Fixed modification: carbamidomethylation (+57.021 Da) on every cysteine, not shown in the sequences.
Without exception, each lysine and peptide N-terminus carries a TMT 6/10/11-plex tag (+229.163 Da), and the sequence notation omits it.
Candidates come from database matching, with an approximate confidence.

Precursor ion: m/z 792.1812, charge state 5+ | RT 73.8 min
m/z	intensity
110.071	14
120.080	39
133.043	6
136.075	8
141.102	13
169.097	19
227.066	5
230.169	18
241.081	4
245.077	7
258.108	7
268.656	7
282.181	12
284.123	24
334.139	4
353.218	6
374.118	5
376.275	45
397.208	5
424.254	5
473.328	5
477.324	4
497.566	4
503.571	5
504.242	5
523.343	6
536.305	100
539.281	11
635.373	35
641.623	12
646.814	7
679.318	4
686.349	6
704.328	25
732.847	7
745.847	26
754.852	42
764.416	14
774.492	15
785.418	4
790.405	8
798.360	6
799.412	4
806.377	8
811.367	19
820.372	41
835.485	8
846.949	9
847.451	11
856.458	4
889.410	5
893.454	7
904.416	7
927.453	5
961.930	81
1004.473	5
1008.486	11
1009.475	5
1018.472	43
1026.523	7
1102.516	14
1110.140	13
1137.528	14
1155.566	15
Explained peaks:
ion	m/z
y_1 +K	376.275
y_2 +C	536.305
y_2 2+	268.656
y_3 +V	635.373
y_4 +E	764.416
y_5 +Q(deam)	893.454
y_6 +D	1008.486
y_7 +E	1137.528
b_6	927.453
b_7 +V	1026.523
b_8 +E	1155.566
b_9 2+ +H	646.814
b_10 2+ +D	704.328
b_11 2+ +T	754.852
b_11 3+	503.571
b_12 2+ +M	820.372
b_14 2+ +PA	904.416
b_15 2+ +D	961.930
b_15 3+	641.623
b_16 2+ +L	1018.472
b_16 3+	679.318
b_18 2+ +PA	1102.516
b_11-H2O 2+	745.847
b_12-H2O 2+	811.367
b_16-H2O 2+	1009.475
internal-PA-CO	141.102
internal-PA	169.097
internal-ED-H2O	227.066
internal-ED	245.077
internal-AAD	258.108
internal-LPA	282.181
internal-PAD	284.123
internal-ADF	334.139
internal-PAIA	353.218
internal-EDQ(deam)	374.118
internal-PADL	397.208
internal-PAIAA	424.254
internal-PAIAAD	539.281
imm H	110.071
imm F	120.080
imm C(cam)	133.043
intact tag	230.169
Matches:
1. AHCLSEVEHDTMPADLPAIAADFVEDQ(deam)EVCK [99%]
Mods: deamidation on Q27
Molecular formula: C164[13C]8H268N40[15N]2O58S3
Theoretical neutral mass: 3955.8684 Da
Mass error: +0.3 ppm
Matched intensity: 84%
Backbone bonds with an ion: 18 of 30
Organism: Mus musculus
Precursor neutral mass: 3955.870 Da
Order not shown by the fragments: A1-E6, P13-A14, P17-A18, I19-V24

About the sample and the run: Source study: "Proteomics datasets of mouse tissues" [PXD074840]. organism=Mus musculus. Conditions of this sample: strain: C57BL/6N; sex: male and female mixed in TMT set. The peptides result from digestion with trypsin. Instrument: Orbitrap Exploris 240; fragmentation: HCD.